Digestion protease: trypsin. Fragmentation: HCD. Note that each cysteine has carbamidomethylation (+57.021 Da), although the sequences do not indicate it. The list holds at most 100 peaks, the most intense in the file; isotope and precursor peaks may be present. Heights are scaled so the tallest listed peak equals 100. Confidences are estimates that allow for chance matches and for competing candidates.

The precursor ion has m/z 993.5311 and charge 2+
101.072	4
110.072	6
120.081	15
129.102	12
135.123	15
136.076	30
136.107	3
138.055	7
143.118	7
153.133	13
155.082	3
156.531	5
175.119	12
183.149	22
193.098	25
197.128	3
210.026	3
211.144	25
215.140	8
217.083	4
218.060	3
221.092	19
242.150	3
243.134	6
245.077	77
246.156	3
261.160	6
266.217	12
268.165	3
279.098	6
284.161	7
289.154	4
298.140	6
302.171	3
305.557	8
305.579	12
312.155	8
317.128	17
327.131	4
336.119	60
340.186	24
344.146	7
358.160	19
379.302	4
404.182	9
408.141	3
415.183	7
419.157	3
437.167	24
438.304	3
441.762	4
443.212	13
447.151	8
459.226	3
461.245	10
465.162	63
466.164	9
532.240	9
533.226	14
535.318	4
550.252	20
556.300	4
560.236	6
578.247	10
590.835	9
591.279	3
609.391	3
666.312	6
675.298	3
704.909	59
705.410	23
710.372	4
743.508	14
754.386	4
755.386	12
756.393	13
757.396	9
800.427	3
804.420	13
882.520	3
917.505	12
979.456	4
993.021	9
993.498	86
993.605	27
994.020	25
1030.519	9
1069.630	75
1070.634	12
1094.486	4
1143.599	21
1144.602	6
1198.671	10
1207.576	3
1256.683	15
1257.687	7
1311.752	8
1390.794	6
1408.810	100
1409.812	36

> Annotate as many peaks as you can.
135.123 y(1)-H2O, 136.076 imm. Y, 136.107 y(1)-NH3, 153.133 y(1), 183.149 int(IP-CO), 193.098 a(2), 211.144 int(IP), 215.140 int(EI-CO), 217.083 int(DE-CO), 221.092 b(2), 243.134 int(EI), 245.077 int(DE), 266.217 y(2), 279.098 int(YD), 327.131 int(PND), 336.119 b(3), 340.186 int(EIP), 358.160 int(DEI), 379.302 y(3), 408.141 int(YDE), 437.167 a(4), 447.151 b(4)-H2O, 461.245 int(PNDK(+6)), 465.162 b(4), 466.164 b(4) isotope, 535.318 y(9) 2+, 550.252 a(5), 560.236 b(5)-H2O, 578.247 b(5), 590.835 y(10)-H2O 2+, 609.391 y(5), 666.312 int(PLEPND), 675.298 b(6), 704.909 y(12) 2+, 705.410 y(12) 2+ isotope, 743.508 y(6), 1069.630 y(9), 1070.634 y(9) isotope, 1198.671 y(10), 1311.752 y(11), 1390.794 y(12)-H2O, 1408.810 y(12), 1409.812 y(12) isotope

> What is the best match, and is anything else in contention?
GYDEIPLEPNDK(+6)TEILK(+6) - 99%

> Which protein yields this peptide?
Titin (Ttn, A2ASS6), residues 13130 to 13146.

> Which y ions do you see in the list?
y1, y2, y3, y5, y6, y9, y10, y11 and y12.

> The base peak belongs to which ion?
For m/z 1408.810, the assignment is y(12): the last 12 residues (PLEPNDKTEILK), charge 1+.